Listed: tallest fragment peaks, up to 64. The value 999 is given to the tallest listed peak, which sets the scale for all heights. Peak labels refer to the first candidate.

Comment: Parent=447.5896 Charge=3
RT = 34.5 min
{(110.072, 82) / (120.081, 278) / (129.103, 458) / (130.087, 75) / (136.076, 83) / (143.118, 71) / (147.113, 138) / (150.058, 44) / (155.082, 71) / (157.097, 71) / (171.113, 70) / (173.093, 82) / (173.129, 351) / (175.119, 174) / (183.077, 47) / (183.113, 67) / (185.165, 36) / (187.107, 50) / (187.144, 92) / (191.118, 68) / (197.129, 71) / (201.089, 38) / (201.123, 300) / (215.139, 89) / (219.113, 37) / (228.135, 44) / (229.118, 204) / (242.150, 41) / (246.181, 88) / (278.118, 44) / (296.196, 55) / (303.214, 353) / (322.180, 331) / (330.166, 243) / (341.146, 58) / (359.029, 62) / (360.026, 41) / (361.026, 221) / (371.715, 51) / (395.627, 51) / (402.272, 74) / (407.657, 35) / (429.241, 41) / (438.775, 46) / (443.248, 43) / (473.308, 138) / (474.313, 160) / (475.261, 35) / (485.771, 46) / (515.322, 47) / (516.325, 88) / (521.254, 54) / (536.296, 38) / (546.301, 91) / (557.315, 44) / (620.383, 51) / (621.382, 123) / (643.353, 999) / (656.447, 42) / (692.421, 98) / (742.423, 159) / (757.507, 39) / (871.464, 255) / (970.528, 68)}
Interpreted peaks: 129.10 (a2), 157.10 (b2), 173.13 (int. TV-CO), 175.12 (y1), 183.11 (int. TV-H2O), 187.14 (int. IT-CO), 197.13 (int. VP), 201.12 (int. TV), 215.14 (int. IT), 229.12 (int. VE), 303.21 (y2), 322.18 (y6^2), 330.17 (int. TVE), 341.15 (int. PAGD), 371.72 (y7^2), 443.25 (int. ITVE), 475.26 (y4), 485.77 (y9^2), 536.30 (y10^2), 546.30 (y5), 643.35 (y6), 742.42 (y7), 871.46 (y8), 970.53 (y9)
Proposed peptide: GVITVEVPAGDKR (99%)
Formula: C58H101N17O19 | Calculated mass: 1339.7460 Da | Precursor mass error: +0.7 ppm | Explained intensity: 61% | Bond coverage: 10 of 12 | Neutral mass: 1339.747 Da

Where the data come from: The origin of the sample is Moorella thermoacetica ATCC 39073. Experimental condition: strain: ATCC 39073. Proteolysis: trypsin. Instrument: Orbitrap Fusion Lumos; fragmentation: HCD.